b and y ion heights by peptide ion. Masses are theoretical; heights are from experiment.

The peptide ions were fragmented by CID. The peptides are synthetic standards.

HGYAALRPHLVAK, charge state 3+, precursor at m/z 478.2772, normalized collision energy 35
147.113 <5> <y1+>,
195.088 <9> <b2+>,
215.098 <8> <b4++>,
218.150 <12> <y2+>,
317.218 <5> <y3+>,
332.711 <1> <y6++>,
358.151 <7> <b3+>,
385.209 <17> <b7++>,
410.761 <2> <y7++>,
429.188 <12> <b4+>,
430.302 <5> <y4+>,
433.735 <4> <b8++>,
467.303 <7> <y8++>,
500.225 <3> <b5+>,
502.822 <31> <y9++>,
538.340 <12> <y10++>,
558.807 <48> <b10++>,
567.361 <1> <y5+>,
608.341 <100> <b11++>,
613.309 <3> <b6+>,
619.872 <28> <y11++>,
643.859 <69> <b12++>,
648.383 <74> <y12++>,
664.414 <8> <y6+>,
769.410 <3> <b7+>,
866.463 <1> <b8+>

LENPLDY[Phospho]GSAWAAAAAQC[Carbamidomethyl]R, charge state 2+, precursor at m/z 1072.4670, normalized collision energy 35
335.150 <4> <y2+>,
357.177 <10> <b3+>,
454.230 <5> <b4+>,
463.208 <15> <y3+>,
502.740 <3> <y9++>,
534.245 <39> <y4+>,
538.259 <1> <y10++>,
567.314 <8> <b5+>,
605.282 <51> <y5+>,
610.285 <1> <y12++>,
676.320 <79> <y6+>,
682.341 <15> <b6+>,
747.357 <78> <y7+>,
789.314 <4> <y14++>,
818.394 <96> <y8+>,
845.856 <5> <y15++>,
894.382 <93> <y16++>,
925.370 <25> <b7+>,
951.404 <33> <y17++>,
982.392 <17> <b8+>,
1004.473 <100> <y9+>,
1015.925 <8> <y18++>,
1140.461 <35> <b10+>,
1162.542 <18> <y11+>,
1219.564 <39> <y12+>,
1326.540 <38> <b11+>,
1397.577 <39> <b12+>,
1462.593 <34> <y13+>,
1468.614 <41> <b13+>,
1539.652 <35> <b14+>,
1577.620 <14> <y14+>,
1610.689 <32> <b15+>,
1681.726 <16> <b16+>,
1690.704 <2> <y15+>,
1787.757 <9> <y16+>,
1809.784 <9> <b17+>,
1901.800 <1> <y17+>,
1969.815 <3> <b18+>

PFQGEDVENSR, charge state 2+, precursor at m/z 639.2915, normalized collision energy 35
245.128 <19> <b2+>,
262.151 <6> <y2+>,
373.187 <27> <b3+>,
376.194 <12> <y3+>,
430.208 <5> <b4+>,
505.237 <27> <y4+>,
517.231 <9> <y9++>,
559.251 <12> <b5+>,
590.765 <13> <y10++>,
604.305 <33> <y5+>,
674.278 <17> <b6+>,
719.332 <35> <y6+>,
773.346 <5> <b7+>,
848.374 <16> <y7+>,
902.389 <5> <b8+>,
905.396 <100> <y8+>,
1016.432 <34> <b9+>,
1033.454 <52> <y9+>,
1180.523 <9> <y10+>

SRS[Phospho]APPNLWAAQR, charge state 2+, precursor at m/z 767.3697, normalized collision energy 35
244.140 <8> <b2+>,
303.178 <2> <y2+>,
374.215 <6> <y3+>,
411.139 <8> <b3+>,
445.252 <8> <y4+>,
478.259 <1> <y8++>,
482.176 <3> <b4+>,
526.785 <6> <y9++>,
562.304 <3> <y10++>,
579.229 <3> <b5+>,
631.331 <12> <y5+>,
645.803 <8> <y11++>,
676.281 <3> <b6+>,
680.314 <2> <b12++>,
744.415 <14> <y6+>,
790.324 <4> <b7+>,
903.408 <5> <b8+>,
955.511 <7> <y8+>,
1052.564 <100> <y9+>,
1089.488 <8> <b9+>,
1123.601 <28> <y10+>,
1160.525 <3> <b10+>,
1231.562 <5> <b11+>,
1290.599 <8> <y11+>,
1359.620 <2> <b12+>

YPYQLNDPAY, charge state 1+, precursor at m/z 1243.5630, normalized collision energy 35
424.187 <1> <b3+>,
552.245 <7> <b4+>,
665.329 <8> <b5+>,
692.325 <2> <y6+>,
779.372 <7> <b6+>,
820.384 <3> <y7+>,
894.399 <100> <b7+>,
983.447 <2> <y8+>,
1062.489 <14> <b9+>,
1080.500 <3> <y9+>

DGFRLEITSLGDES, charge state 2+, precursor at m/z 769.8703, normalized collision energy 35
235.092 <1> <y2+>,
350.119 <5> <y3+>,
407.141 <12> <y4+>,
416.222 <1> <b7++>,
476.225 <5> <b4+>,
510.261 <2> <b9++>,
520.225 <13> <y5+>,
566.803 <6> <b10++>,
589.309 <12> <b5+>,
595.314 <6> <b11++>,
607.257 <29> <y6+>,
610.312 <2> <y11++>,
652.828 <12> <b12++>,
683.846 <2> <y12++>,
708.305 <64> <y7+>,
712.357 <5> <y13++>,
717.349 <100> <b13++>,
718.352 <48> <b6+>,
821.389 <18> <y8+>,
831.436 <67> <b7+>,
932.484 <45> <b8+>,
950.431 <4> <y9+>,
1019.516 <22> <b9+>,
1063.515 <4> <y10+>,
1132.600 <59> <b10+>,
1189.621 <8> <b11+>,
1219.616 <1> <y11+>,
1304.648 <12> <b12+>

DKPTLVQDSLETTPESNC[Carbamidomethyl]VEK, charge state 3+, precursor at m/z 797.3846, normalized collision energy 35
244.129 <2> <b2+>,
276.155 <2> <y2+>,
341.182 <1> <b3+>,
391.724 <1> <b7++>,
481.716 <31> <y8++>,
532.240 <7> <y9++>,
535.254 <3> <y4+>,
549.295 <2> <b10++>,
555.314 <5> <b5+>,
582.764 <5> <y10++>,
613.817 <4> <b11++>,
647.285 <5> <y11++>,
649.297 <4> <y5+>,
654.382 <8> <b6+>,
664.341 <7> <b12++>,
703.827 <4> <y12++>,
714.864 <27> <b13++>,
736.329 <8> <y6+>,
747.343 <5> <y13++>,
763.391 <3> <b14++>,
782.441 <13> <b7+>,
827.912 <5> <b15++>,
865.372 <4> <y7+>,
868.886 <5> <y15++>,
871.428 <2> <b16++>,
897.468 <3> <b8+>,
918.420 <2> <y16++>,
928.450 <2> <b17++>,
962.425 <100> <y8+>,
974.962 <2> <y17++>,
984.500 <3> <b9+>,
1008.465 <3> <b18++>,
1057.999 <3> <b19++>,
1063.472 <9> <y9+>,
1074.012 <4> <y19++>,
1097.584 <2> <b10+>,
1122.521 <9> <b20++>,
1138.060 <1> <y20++>,
1164.520 <8> <y10+>,
1226.626 <5> <b11+>,
1293.563 <3> <y11+>,
1327.674 <2> <b12+>,
1428.722 <8> <b13+>